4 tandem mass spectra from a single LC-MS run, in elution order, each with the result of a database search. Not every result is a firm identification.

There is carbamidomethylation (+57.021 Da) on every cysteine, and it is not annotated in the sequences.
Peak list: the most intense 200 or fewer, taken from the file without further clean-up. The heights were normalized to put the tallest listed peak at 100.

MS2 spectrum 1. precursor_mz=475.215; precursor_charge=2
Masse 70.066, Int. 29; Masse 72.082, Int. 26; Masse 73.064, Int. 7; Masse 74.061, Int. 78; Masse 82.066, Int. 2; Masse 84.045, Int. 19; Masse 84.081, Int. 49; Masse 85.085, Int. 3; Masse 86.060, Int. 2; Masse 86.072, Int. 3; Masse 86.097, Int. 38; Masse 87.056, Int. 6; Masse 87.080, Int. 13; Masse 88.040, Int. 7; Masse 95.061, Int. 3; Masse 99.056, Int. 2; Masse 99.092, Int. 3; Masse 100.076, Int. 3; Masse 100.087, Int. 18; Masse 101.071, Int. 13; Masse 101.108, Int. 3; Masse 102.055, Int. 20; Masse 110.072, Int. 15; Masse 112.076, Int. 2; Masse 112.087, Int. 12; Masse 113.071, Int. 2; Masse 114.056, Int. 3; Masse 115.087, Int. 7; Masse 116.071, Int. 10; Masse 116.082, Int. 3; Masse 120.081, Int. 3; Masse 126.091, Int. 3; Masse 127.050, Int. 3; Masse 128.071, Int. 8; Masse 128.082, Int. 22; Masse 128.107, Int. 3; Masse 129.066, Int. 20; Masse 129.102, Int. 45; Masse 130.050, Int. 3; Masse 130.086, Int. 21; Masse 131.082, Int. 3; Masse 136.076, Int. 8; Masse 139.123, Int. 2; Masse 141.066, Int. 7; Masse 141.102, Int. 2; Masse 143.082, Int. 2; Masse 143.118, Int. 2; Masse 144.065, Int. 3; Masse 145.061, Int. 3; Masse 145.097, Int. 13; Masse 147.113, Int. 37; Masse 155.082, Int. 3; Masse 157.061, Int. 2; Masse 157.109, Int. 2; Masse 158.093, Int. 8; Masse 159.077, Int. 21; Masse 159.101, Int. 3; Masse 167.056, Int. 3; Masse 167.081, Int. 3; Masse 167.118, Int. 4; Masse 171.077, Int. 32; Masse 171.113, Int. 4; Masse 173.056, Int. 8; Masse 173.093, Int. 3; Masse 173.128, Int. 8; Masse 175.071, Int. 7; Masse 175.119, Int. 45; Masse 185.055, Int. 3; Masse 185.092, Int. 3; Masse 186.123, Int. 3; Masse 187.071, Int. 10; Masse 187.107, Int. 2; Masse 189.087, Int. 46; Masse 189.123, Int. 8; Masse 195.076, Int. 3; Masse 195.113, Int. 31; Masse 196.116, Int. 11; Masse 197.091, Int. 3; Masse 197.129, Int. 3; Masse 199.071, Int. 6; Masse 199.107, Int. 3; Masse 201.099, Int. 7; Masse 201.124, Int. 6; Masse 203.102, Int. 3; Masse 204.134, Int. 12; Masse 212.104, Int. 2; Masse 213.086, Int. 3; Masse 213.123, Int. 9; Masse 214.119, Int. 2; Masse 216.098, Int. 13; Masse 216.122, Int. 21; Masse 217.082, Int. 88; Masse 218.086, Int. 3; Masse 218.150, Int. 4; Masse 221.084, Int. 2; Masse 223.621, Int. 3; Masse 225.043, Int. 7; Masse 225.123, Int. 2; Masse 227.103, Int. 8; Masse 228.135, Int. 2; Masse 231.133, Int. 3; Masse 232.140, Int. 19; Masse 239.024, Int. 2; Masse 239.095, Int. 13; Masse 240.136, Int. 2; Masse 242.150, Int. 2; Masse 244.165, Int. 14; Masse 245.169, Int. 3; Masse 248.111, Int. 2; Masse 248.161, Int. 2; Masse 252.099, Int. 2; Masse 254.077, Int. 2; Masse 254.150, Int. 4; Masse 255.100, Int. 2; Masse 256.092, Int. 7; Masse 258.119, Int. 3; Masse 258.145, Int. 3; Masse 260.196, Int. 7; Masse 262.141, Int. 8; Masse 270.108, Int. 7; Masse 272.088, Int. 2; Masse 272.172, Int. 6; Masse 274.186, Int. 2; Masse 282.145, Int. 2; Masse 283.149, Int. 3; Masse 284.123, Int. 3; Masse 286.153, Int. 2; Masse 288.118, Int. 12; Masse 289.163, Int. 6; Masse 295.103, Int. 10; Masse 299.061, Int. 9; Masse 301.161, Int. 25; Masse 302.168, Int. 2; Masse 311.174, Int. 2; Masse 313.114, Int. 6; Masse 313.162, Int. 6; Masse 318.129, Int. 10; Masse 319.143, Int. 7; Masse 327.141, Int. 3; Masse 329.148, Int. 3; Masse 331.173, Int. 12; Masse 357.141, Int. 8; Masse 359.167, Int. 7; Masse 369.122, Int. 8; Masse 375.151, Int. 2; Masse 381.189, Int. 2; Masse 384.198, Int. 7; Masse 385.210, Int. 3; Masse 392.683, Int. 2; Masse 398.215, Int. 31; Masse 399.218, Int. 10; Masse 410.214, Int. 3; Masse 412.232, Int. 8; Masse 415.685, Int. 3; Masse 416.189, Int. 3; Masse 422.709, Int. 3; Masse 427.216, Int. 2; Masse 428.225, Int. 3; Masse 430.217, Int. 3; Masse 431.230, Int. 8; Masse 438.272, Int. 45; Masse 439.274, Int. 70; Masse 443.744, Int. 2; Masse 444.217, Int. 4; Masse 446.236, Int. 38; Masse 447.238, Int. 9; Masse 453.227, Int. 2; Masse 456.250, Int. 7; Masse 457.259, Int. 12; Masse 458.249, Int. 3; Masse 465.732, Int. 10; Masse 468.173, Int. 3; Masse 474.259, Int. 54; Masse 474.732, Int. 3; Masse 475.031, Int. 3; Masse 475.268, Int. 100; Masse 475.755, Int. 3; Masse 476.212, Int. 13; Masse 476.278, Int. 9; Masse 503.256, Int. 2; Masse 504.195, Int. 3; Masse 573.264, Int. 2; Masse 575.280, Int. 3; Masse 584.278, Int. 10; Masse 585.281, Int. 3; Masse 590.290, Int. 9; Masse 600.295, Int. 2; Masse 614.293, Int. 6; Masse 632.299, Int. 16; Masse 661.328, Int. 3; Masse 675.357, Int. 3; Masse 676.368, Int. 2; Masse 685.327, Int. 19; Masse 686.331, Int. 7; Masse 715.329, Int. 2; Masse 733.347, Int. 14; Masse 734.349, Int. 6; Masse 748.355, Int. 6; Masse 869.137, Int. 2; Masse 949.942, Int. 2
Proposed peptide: unidentified

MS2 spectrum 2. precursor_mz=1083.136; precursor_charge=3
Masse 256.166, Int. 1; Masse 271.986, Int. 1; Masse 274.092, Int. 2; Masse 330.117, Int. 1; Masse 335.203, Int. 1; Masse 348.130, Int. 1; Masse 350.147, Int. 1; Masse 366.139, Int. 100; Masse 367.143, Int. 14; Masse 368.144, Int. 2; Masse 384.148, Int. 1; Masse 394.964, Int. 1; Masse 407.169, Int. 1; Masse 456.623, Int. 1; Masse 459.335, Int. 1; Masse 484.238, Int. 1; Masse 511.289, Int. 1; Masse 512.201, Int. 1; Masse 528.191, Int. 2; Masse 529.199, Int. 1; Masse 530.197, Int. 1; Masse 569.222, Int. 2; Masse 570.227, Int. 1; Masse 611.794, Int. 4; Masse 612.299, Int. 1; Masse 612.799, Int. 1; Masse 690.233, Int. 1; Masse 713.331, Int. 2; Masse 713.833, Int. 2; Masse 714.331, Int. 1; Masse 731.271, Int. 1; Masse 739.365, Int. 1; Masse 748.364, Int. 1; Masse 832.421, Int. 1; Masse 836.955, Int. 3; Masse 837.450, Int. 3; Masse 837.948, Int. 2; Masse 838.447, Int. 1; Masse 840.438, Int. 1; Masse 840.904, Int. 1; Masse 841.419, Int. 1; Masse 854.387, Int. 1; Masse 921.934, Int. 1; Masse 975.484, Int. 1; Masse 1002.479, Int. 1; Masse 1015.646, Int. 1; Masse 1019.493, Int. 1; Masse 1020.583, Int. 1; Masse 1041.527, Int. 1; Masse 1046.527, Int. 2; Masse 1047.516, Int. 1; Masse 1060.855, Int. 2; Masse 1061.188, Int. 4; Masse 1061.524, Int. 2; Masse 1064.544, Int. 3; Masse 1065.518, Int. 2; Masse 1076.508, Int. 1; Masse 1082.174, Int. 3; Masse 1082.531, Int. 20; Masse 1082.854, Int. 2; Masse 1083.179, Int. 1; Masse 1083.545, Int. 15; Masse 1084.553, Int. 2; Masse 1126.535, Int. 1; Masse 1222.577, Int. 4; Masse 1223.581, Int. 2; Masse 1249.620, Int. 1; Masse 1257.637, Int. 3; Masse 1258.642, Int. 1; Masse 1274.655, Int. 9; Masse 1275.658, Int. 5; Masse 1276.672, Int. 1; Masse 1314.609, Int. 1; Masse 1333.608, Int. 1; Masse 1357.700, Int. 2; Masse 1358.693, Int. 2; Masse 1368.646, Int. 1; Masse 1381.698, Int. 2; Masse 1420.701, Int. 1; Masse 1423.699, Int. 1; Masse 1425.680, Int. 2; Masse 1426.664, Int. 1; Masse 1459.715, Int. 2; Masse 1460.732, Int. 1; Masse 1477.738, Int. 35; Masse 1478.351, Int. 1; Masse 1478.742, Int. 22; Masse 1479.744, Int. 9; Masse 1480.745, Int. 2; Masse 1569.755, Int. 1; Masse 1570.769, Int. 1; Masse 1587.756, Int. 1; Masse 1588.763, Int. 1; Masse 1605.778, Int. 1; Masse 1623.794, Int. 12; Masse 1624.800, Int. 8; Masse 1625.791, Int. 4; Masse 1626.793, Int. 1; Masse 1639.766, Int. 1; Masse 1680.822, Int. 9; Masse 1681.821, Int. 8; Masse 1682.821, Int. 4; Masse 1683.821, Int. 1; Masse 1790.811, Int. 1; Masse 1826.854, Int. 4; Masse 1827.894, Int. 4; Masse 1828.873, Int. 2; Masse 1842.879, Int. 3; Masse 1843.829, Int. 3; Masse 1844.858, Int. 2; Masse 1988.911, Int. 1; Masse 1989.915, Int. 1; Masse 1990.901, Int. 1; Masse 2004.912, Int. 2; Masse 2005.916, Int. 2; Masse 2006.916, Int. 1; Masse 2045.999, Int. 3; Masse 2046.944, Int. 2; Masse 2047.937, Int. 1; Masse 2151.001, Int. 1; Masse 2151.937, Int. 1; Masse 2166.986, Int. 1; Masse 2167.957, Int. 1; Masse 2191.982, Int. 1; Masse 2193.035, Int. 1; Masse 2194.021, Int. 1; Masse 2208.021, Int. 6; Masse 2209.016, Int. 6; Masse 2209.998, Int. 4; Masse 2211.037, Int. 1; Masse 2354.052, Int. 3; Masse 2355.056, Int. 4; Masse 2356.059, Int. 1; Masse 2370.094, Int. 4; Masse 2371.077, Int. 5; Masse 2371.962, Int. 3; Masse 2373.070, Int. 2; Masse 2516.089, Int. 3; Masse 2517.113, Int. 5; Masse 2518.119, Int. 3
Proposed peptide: no peptide assigned

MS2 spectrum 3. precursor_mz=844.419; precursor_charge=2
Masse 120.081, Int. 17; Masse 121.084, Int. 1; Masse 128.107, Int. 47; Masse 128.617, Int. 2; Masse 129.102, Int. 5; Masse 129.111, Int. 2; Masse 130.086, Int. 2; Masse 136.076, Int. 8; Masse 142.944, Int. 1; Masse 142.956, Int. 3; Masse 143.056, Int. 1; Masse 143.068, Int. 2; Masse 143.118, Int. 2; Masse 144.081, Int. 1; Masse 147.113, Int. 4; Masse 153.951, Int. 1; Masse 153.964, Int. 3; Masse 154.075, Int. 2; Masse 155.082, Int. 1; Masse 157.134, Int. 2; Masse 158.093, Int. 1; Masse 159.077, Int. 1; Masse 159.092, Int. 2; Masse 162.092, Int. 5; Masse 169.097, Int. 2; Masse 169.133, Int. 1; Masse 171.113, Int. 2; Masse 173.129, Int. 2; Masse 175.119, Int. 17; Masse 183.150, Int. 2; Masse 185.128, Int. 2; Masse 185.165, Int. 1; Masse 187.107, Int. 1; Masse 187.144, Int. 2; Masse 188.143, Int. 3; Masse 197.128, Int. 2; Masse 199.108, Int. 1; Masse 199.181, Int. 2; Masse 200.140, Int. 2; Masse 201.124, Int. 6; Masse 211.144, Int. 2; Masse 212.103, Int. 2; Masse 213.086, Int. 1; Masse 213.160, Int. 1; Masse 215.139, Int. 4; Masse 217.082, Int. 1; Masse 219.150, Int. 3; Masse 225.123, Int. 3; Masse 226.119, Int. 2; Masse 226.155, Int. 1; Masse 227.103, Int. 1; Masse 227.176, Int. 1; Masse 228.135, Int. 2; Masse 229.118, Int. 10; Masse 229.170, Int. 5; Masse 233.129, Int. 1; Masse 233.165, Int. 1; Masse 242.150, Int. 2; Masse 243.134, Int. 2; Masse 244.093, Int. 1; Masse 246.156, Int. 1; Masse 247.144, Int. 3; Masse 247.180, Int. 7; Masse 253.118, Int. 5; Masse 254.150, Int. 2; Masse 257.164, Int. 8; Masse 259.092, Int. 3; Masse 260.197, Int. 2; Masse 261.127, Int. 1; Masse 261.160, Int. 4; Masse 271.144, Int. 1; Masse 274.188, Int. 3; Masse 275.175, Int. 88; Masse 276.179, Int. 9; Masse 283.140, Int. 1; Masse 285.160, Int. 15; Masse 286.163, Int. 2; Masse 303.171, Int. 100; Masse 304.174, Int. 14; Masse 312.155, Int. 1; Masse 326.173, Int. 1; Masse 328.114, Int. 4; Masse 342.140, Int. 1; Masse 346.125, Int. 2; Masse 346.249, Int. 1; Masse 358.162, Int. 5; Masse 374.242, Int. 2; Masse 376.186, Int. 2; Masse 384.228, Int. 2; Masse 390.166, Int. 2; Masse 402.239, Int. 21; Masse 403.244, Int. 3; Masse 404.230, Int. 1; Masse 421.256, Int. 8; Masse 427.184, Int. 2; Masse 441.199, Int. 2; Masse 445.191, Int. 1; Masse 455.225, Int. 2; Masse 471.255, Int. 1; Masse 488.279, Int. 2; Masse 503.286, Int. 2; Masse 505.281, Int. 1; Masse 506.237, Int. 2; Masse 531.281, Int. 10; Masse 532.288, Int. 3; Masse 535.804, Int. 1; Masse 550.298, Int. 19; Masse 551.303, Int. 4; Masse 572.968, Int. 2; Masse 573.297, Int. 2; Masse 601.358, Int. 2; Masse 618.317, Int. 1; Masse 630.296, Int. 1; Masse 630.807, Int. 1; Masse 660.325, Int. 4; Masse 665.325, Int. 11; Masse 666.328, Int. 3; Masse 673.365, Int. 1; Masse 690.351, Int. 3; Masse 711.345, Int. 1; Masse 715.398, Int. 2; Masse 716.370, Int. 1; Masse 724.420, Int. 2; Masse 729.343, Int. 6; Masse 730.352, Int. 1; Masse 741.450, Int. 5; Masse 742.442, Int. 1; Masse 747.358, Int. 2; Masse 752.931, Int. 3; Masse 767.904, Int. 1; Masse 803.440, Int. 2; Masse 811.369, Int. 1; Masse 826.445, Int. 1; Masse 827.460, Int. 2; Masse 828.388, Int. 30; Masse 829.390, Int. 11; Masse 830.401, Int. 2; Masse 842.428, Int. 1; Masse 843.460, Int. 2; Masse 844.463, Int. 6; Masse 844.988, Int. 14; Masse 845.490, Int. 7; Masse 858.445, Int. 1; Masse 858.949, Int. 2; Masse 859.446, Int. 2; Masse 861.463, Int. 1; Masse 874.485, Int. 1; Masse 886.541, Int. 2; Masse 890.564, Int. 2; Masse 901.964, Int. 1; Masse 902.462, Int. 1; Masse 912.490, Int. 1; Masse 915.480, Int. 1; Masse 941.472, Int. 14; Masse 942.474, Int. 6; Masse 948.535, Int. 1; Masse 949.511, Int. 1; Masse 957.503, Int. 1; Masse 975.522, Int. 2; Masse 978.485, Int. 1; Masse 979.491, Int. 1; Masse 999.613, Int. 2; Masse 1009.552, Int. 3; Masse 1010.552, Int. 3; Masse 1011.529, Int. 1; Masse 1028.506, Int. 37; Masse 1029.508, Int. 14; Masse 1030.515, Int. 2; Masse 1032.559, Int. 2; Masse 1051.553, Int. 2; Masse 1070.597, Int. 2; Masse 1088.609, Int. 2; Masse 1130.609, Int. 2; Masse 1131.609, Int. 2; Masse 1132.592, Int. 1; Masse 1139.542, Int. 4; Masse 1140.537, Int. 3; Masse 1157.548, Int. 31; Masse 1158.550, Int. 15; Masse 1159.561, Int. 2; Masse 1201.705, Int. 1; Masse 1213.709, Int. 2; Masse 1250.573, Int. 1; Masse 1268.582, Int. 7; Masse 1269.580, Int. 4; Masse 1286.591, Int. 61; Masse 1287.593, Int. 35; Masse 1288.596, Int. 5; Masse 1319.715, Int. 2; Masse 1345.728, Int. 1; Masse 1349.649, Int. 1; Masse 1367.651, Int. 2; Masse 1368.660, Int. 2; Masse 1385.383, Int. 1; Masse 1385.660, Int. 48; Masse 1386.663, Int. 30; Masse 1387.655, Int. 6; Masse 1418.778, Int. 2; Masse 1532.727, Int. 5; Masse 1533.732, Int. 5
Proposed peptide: unknown
Some peaks fit a peptide that may have been co-isolated: AIGPHDVLATLLNNLK, charge 2, m/z 845.00; its peaks: 147.113 y1; 185.128 b2; 242.150 b3; 260.197 y2; 374.242 y3; 488.279 y4; 803.440 b8; 886.541 y8; 975.522 b10; 999.613 y9; 1088.609 b11; 1213.709 y11

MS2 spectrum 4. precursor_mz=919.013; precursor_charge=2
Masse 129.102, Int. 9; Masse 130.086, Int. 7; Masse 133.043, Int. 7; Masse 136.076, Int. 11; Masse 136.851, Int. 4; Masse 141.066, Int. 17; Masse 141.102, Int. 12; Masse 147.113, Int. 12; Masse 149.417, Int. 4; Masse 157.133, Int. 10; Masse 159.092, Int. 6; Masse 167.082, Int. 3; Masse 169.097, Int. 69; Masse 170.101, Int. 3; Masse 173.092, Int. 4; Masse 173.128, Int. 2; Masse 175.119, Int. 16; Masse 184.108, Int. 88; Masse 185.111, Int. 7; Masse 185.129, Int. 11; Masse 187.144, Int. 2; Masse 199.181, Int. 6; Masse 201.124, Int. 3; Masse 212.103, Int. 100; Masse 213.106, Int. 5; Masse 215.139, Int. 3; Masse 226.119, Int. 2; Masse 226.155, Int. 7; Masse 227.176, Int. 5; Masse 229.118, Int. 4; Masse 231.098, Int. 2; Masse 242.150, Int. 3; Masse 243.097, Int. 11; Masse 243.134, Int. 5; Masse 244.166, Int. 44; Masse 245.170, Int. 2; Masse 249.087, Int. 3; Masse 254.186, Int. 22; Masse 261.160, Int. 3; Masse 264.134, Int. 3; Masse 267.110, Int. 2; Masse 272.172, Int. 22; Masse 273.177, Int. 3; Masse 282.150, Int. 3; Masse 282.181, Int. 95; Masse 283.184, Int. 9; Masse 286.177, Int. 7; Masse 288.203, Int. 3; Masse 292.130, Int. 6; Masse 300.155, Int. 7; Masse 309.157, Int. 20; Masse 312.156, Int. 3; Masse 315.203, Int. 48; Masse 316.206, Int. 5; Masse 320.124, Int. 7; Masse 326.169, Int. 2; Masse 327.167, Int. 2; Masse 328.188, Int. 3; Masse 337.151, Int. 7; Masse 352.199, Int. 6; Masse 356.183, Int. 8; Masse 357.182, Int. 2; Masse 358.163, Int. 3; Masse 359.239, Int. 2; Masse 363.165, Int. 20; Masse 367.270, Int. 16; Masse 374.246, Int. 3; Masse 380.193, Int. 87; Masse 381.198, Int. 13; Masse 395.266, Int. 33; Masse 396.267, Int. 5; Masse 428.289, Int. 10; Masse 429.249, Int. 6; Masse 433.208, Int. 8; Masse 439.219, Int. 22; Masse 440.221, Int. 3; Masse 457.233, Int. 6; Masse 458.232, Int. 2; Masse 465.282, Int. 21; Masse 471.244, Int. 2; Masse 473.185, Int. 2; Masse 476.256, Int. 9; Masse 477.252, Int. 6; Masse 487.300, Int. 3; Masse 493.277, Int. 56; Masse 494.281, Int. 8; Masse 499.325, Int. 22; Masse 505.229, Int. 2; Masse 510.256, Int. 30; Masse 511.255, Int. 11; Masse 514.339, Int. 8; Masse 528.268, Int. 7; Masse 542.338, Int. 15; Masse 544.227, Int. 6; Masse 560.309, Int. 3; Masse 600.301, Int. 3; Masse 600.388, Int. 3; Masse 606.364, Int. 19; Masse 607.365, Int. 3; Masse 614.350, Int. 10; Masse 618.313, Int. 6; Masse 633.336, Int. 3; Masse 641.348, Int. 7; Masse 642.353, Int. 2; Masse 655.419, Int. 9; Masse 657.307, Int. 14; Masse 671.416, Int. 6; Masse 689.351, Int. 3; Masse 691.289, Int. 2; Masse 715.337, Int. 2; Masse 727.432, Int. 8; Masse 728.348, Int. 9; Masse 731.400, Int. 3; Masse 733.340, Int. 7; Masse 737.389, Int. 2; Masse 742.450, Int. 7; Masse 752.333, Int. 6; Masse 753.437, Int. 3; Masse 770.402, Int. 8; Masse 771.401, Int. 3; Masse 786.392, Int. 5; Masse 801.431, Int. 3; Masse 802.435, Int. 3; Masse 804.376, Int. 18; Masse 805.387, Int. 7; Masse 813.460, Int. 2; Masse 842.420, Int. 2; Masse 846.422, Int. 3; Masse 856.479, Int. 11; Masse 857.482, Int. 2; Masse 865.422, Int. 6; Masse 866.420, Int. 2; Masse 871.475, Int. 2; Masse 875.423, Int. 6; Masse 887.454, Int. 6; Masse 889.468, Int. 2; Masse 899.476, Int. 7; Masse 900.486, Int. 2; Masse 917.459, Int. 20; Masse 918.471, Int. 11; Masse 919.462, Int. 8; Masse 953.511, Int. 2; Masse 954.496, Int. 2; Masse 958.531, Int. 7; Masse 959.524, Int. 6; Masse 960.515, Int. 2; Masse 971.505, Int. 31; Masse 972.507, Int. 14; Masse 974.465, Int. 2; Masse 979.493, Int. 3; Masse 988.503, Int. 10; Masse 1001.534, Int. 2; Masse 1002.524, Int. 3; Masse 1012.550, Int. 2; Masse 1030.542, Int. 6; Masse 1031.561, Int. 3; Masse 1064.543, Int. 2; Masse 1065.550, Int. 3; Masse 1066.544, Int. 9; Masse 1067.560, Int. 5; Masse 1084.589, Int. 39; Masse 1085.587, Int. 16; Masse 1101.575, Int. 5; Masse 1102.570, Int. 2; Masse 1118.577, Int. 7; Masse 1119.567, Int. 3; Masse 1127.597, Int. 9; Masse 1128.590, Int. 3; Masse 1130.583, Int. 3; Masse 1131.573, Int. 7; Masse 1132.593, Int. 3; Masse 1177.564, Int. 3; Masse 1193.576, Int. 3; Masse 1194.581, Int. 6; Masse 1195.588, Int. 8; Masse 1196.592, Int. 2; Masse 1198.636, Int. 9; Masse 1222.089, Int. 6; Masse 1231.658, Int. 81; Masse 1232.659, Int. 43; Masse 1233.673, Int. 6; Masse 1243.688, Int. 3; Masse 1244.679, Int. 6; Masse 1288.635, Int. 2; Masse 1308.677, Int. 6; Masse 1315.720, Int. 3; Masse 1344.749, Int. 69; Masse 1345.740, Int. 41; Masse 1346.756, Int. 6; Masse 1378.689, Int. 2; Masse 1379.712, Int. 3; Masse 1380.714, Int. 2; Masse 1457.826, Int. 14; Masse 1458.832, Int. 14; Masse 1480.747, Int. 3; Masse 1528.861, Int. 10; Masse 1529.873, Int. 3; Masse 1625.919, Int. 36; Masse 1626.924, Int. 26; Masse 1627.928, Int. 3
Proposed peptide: no reliable match

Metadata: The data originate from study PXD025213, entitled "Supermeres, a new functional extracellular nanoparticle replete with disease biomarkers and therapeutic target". Sample source (organism): Homo sapiens. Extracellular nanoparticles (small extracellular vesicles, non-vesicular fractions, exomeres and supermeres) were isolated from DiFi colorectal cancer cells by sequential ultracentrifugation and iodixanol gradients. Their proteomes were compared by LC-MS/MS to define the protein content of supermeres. enzyme=trypsin. For these measurements the instrument was Q Exactive Plus and fragmentation was done by HCD.